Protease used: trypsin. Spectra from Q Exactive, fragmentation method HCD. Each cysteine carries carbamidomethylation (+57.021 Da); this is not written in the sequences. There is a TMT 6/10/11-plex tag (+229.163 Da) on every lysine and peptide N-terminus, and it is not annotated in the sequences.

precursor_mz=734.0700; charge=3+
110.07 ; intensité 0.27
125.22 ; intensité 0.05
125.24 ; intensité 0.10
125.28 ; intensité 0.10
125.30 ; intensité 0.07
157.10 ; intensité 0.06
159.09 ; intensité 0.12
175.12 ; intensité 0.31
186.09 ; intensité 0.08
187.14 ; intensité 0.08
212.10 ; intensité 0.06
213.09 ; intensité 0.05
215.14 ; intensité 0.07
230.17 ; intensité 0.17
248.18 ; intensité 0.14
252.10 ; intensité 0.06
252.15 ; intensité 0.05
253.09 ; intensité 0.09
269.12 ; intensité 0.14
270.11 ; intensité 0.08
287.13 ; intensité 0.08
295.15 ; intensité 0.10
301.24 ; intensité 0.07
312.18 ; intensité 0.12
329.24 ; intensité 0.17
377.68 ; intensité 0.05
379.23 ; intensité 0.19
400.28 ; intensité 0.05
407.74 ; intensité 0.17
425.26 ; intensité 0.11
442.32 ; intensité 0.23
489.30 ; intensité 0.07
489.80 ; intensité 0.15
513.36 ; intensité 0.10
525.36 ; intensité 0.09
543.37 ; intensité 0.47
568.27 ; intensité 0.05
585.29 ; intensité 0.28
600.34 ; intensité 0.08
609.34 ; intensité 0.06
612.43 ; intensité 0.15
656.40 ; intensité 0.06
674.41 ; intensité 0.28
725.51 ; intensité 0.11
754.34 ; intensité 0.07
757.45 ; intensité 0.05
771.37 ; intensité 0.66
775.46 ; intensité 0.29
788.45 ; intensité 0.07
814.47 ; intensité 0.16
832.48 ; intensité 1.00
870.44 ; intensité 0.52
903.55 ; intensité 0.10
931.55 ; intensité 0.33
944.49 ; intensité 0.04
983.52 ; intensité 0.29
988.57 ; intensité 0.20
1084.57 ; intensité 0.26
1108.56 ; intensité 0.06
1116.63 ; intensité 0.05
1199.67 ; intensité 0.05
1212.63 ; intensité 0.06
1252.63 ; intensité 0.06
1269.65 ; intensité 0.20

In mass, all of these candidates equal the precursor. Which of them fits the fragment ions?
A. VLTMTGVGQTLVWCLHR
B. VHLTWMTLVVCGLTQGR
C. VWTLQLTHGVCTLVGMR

A; VLTMTGVGQTLVWCLHR.

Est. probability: 99%
What each peak is: Imm-H 110.07, int. GV 157.10, Imm-W 159.09, y1 175.12, int. GQ 186.09, int. LT-CO 187.14, int. LT 215.14, tag ion 230.17, int. GQT-H2O 269.12, int. GQT 287.13, y2-NH3 295.15, a1 301.24, y2 312.18, b1 329.24, y5-NH3++ 377.68, y3 425.26, b2 442.32, b3-H2O 525.36, b3 543.37, y4-NH3 568.27, y4 585.29, b4-H2O 656.40, b4 674.41, y5-NH3 754.34, b5-H2O 757.45, y5 771.37, b5 775.46, b6-H2O 814.47, b6 832.48, y6 870.44, a7 903.55, b7 931.55, y7 983.52, b8 988.57, y8 1084.57, b9 1116.63, b10-H2O 1199.67, y9 1212.63, y10-NH3 1252.63, y10 1269.65
Another precursor seems to contribute: AVIVIHDIYGWTLPNTR [z=3] - b2 400.28, b3 513.36, b4 612.43, b5 725.51, y8 944.49